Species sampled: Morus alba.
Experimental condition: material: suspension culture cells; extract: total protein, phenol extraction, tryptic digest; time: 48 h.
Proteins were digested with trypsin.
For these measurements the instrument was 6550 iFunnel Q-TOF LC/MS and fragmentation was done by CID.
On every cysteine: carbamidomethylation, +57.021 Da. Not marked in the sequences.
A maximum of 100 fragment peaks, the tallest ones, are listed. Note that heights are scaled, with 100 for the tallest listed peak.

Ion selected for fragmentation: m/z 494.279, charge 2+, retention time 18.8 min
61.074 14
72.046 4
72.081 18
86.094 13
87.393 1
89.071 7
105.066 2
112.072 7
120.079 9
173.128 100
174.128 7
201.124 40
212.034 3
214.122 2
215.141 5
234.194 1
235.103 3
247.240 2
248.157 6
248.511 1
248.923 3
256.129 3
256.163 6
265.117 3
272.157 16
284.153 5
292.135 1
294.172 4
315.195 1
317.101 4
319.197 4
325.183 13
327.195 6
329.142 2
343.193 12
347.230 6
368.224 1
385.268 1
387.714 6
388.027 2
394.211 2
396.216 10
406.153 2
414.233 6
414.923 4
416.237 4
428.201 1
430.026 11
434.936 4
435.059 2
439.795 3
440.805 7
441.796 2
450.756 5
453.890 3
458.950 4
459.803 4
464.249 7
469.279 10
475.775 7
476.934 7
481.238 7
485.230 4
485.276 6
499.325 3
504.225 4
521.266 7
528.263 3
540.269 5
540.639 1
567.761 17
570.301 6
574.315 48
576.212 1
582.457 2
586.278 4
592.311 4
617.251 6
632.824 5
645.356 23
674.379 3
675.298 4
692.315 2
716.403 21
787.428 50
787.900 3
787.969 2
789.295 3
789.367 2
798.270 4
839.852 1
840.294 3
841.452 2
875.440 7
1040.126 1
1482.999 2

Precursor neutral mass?
That works out to 986.543 Da: (m/z − 1.00728) × 2.

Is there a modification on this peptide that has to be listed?
Nope.

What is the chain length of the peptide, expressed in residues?
Length: 11 residues.

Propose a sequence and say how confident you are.
1. SIAAAPSAATK	high

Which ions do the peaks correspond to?
y2 (248.16) | y3 (319.20) | y6 (574.32) | y7 (645.36) | y8 (716.40) | y9 (787.43) | y10²⁺ (450.76) | b2 (201.12) | b3 (272.16) | b4 (343.19) | b5 (414.23) | b10 (841.45) | b4-H2O (325.18) | a2 (173.13) | precursor-H2O²⁺ (485.28) | int(APS) (256.13) | int(IAA) (256.16) | imm(L/I) (86.09)

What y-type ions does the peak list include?
y2, y3, y6, y7, y8, y9 and y10.